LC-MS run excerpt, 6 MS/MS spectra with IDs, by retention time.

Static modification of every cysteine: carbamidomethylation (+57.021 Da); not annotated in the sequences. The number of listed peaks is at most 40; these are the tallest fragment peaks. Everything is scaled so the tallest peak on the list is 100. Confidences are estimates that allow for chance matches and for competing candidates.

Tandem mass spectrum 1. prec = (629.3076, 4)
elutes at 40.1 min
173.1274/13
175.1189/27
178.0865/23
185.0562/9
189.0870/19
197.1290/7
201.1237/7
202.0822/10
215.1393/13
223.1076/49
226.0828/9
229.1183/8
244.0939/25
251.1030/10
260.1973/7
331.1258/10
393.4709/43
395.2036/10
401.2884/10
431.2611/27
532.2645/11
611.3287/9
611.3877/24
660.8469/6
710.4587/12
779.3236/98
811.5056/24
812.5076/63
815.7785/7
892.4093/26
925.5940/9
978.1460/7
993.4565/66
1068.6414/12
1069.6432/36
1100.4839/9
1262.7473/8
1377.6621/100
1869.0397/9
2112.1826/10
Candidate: YSSNEVELSKPSSITISCHGYR
Chance of being right: 90%
Peak assignments:
m/z 173.1274: int(LS-CO)
m/z 175.1189: y1
m/z 197.1290: int(IT-H2O)
m/z 201.1237: int(LS)
m/z 202.0822: int(SN)
m/z 215.1393: int(IT)
m/z 223.1076: a2
m/z 226.0828: int(NE-H2O)
m/z 229.1183: int(EV)
m/z 244.0939: int(NE)
m/z 251.1030: b2
m/z 331.1258: int(SNE)
m/z 395.2036: y3
m/z 532.2645: y4
m/z 779.3236: y6
m/z 892.4093: y7
m/z 993.4565: y8
m/z 1377.6621: y12

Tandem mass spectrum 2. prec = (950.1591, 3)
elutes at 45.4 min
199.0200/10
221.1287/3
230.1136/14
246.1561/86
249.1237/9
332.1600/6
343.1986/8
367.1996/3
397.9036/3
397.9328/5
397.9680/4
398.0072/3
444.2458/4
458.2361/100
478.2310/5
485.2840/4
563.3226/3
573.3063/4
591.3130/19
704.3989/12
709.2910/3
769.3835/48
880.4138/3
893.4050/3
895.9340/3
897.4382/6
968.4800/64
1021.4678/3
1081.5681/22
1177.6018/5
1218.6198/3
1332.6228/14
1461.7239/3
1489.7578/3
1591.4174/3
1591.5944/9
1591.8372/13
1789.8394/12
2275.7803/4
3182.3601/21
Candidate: FTTQLIINKPTSGDNHIAQPVDPDAR
Chance of being right: 90%
Peak assignments:
m/z 221.1287: a2
m/z 230.1136: int(TQ)
m/z 246.1561: y2
m/z 249.1237: b2
m/z 332.1600: b3-H2O
m/z 343.1986: int(TQL)
m/z 444.2458: int(TTQL)
m/z 458.2361: y4
m/z 478.2310: b4
m/z 563.3226: a5
m/z 573.3063: b5-H2O
m/z 591.3130: b5
m/z 704.3989: b6
m/z 769.3835: y7
m/z 880.4138: y8-NH3
m/z 897.4382: y8
m/z 968.4800: y9
m/z 1081.5681: y10
m/z 1177.6018: y22-NH3²⁺
m/z 1218.6198: y11
m/z 1789.8394: y17

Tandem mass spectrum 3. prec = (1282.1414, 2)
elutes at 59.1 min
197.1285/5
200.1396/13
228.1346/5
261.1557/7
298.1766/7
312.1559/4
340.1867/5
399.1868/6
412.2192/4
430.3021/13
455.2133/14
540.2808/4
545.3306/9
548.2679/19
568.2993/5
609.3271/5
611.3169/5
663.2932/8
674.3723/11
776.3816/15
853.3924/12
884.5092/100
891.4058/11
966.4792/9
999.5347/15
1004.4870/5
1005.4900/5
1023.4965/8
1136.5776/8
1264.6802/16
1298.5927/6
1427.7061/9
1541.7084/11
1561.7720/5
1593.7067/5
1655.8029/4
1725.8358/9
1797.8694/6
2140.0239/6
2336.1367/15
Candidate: NIPVTNQAAIDKYMIDLDGTENK
Chance of being right: 99%
Peak assignments:
m/z 200.1396: a2
m/z 228.1346: b2
m/z 261.1557: y2
m/z 298.1766: int(PVT)
m/z 412.2192: int(PVTN)
m/z 540.2808: int(PVTNQ)
m/z 548.2679: y5
m/z 611.3169: int(PVTNQA)
m/z 663.2932: y6
m/z 776.3816: y7
m/z 891.4058: y8
m/z 1004.4870: y9
m/z 1005.4900: y9 isotope
m/z 1298.5927: y11
m/z 1541.7084: y13
m/z 1725.8358: y15
m/z 2140.0239: y19
m/z 2336.1367: y21

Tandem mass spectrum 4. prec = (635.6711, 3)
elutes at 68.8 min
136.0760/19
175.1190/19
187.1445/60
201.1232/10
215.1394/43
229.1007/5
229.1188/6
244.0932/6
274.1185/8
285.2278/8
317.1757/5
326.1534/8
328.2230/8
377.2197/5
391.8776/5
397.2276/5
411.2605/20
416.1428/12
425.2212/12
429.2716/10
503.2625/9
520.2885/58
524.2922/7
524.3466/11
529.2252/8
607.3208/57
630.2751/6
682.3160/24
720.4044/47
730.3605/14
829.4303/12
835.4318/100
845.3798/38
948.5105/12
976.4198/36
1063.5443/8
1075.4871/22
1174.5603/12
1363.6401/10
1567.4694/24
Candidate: TLITIGDQDIDLSPTFR
Chance of being right: 99%
Peak assignments:
m/z 175.1190: y1
m/z 187.1445: a2
m/z 201.1232: int(LS)
m/z 215.1394: b2
m/z 229.1188: int(DI)
m/z 244.0932: int(DQ)
m/z 328.2230: b3
m/z 411.2605: b4-H2O
m/z 416.1428: int(GDQD)
m/z 429.2716: b4
m/z 503.2625: y4-NH3
m/z 520.2885: y4
m/z 524.3466: b5-H2O
m/z 607.3208: y5
m/z 720.4044: y6
m/z 730.3605: y13-NH3²⁺
m/z 835.4318: y7
m/z 948.5105: y8
m/z 1063.5443: y9
m/z 1363.6401: y12
Likely also present: FSGIPPMVVMYSQYER/3 at m/z 635.31, with y5 682.3160, b8 829.4303, y6 845.3798, y7 976.4198, y8 1075.4871, y9 1174.5603

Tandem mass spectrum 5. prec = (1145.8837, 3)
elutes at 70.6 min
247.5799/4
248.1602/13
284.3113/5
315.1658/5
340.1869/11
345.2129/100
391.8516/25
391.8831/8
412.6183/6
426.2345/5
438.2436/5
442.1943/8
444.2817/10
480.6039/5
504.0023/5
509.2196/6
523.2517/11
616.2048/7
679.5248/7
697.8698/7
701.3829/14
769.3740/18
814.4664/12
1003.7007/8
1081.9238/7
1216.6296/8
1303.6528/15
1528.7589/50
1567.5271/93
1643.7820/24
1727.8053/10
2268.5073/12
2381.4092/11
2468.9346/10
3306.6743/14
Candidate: INISCSDTTFPELNSIDPQSECIIEQVPTK
Chance of being right: 90%
Peak assignments:
m/z 248.1602: y2
m/z 315.1658: int(NIS)
m/z 340.1869: int(PEL)
m/z 345.2129: y3
m/z 426.2345: int(QVPT)
m/z 442.1943: int(PQSE)
m/z 444.2817: y4
m/z 701.3829: y6
m/z 814.4664: y7
m/z 1216.6296: y10
m/z 1303.6528: y11
m/z 1528.7589: y13
m/z 1643.7820: y14

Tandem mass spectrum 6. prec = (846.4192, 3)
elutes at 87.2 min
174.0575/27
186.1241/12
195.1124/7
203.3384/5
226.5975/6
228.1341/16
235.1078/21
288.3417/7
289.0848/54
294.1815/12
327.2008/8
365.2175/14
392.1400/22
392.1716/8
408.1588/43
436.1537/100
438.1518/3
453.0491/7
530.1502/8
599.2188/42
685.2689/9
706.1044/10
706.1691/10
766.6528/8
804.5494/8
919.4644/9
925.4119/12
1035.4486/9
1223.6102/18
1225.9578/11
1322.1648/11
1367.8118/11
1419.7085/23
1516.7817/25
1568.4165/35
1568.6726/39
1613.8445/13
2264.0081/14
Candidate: [+42.0106]-MDFYINVPPPVHYLDVTEAFK
Chance of being right: 90%
Peak assignments:
m/z 174.0575: b1
m/z 195.1124: int(PP)
m/z 228.1341: int(IN)
m/z 289.0848: b2
m/z 294.1815: y2
m/z 327.2008: int(INV)
m/z 365.2175: y3
m/z 408.1588: a3
m/z 436.1537: b3
m/z 599.2188: b4
m/z 925.4119: b7

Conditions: The sample was obtained from Schistosoma mansoni. Recorded for this sample: material: esophageal fragment; time: adult, 45 days after mouse infection. The protein sample was treated with trypsin for digestion.